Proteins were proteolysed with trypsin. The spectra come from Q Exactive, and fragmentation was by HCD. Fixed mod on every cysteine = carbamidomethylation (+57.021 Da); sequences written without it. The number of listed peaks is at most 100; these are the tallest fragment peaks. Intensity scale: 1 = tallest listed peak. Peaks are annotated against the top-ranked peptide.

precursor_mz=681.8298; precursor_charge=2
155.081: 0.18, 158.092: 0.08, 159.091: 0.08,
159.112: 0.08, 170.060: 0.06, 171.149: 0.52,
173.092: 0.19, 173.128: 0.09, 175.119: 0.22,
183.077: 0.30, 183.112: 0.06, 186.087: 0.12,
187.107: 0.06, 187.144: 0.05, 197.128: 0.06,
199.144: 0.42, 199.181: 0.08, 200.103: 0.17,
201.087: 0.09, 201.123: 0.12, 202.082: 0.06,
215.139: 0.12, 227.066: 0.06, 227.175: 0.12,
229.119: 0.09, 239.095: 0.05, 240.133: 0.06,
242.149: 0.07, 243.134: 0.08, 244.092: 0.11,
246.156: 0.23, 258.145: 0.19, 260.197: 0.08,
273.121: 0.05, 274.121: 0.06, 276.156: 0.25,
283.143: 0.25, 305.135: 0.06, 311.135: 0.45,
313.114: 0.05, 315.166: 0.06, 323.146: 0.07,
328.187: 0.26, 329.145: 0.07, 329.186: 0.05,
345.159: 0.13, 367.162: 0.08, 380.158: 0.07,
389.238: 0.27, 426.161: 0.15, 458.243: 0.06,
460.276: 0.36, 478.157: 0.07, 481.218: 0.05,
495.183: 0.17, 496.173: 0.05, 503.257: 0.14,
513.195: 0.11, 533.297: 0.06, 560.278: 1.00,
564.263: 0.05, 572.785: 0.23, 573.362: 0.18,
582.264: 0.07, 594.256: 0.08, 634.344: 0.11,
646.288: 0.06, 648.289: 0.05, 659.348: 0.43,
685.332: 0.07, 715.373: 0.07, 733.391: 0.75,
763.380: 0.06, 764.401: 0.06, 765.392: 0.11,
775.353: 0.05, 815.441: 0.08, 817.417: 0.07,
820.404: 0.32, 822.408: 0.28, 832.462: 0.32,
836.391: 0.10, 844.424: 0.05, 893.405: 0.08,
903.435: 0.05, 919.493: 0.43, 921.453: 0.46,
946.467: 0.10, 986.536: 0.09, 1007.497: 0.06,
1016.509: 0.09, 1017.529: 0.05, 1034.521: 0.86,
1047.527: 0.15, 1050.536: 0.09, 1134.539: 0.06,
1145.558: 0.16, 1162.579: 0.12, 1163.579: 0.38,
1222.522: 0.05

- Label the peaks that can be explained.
  y2 +EK 276.156
y3 +I 389.238
y4 +A 460.276
y5 +L 573.362
y6 +C 733.391
y7 +V 832.462
y8 +S 919.493
y9 +D 1034.521
y10 +Q 1162.579
b2 +EA 201.087
b3 +Q 329.145
y2-H2O 258.145
y7-NH3 815.441
y9-H2O 1016.509
y10-NH3 1145.558
y10-H2O++ 572.785
b2-H2O 183.077
b3-H2O 311.135
b4-H2O 426.161
b5-H2O 513.195
a2 173.092
int. CLA 345.159
int. CLAI 458.243

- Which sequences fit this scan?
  {"EAQDSVCLAIEK": "99%"}